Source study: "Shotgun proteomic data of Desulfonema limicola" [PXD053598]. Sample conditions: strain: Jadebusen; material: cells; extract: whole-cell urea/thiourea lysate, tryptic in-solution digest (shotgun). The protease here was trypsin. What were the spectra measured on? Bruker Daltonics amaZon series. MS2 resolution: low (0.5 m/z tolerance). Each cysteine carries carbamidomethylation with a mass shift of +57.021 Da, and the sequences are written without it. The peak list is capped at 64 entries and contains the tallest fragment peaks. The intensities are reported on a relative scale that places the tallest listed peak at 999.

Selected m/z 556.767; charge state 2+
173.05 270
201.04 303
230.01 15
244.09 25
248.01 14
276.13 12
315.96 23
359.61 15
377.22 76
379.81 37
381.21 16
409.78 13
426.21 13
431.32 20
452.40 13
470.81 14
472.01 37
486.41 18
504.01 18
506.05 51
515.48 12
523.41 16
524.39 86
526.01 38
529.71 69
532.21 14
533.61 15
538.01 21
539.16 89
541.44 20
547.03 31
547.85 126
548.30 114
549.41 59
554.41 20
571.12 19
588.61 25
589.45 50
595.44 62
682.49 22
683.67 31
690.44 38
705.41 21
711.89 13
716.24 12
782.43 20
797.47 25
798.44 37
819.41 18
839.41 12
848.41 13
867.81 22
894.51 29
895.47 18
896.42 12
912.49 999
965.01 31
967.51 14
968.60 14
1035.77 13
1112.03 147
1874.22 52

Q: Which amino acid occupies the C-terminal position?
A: K, lysine.

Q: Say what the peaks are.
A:
a(2) 173.05
b(2) 201.04
y(3) 377.22
b(4) 431.32
y(4) 524.39
p-H2O++ 547.85
b(6) 589.45
y(5) 595.44
y(6) 682.49
y(7) 797.47
y(8)-H2O 894.51
y(8) 912.49

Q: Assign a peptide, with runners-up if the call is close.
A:
1. TVDDSAFTEK | almost certain

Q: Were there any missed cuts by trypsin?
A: None.

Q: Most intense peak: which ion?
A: m/z 912.49 is identified as y(8), representing the last 8 residues (DDSAFTEK), charge 1+.